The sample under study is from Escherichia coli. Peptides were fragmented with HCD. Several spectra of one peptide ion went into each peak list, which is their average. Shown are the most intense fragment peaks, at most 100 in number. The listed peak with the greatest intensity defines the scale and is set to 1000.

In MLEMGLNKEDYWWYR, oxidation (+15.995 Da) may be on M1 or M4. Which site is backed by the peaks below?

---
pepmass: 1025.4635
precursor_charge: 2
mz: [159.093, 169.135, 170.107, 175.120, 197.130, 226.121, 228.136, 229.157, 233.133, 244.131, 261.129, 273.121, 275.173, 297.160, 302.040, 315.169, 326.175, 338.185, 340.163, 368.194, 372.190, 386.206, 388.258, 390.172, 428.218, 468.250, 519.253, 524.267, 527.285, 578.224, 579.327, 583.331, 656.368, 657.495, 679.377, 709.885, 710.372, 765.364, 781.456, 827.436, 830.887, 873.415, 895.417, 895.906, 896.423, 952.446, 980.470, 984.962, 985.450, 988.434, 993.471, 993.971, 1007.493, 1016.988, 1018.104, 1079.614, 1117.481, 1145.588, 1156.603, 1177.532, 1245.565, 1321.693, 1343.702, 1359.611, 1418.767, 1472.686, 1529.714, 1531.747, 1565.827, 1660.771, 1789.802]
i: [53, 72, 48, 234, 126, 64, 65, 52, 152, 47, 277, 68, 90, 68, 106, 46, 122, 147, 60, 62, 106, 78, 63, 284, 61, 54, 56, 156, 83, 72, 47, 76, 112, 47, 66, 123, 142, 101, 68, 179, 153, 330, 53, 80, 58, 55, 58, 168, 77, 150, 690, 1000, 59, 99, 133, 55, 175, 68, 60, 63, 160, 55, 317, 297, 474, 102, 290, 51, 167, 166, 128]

M[+15.9949]LEMGLNKEDYWWYR, with M1 as the site. Supporting ion data: b2+ at 261.129, b3+ at 390.172 and y12+ at 1660.771. Fit: M1, not M4.

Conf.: secure
Assigned peaks:
159.093	imm W
175.120	y1+
197.130	b2-CH4SO+
233.133	a2+
261.129	b2+
326.175	b3-CH4SO+
338.185	y2+
372.190	int. NKE
390.172	b3+
524.267	y3+
578.224	b5+
765.364	y11++
830.887	y12++
873.415	y5+
895.417	y13++
895.906	y13++ iso1
988.434	y6+
993.471	prec-CH4SO++
993.971	prec-CH4SO++ iso1
1117.481	y7+
1177.532	b10+
1245.565	y8+
1359.611	y9+
1472.686	y10+
1529.714	y11+
1660.771	y12+
1789.802	y13+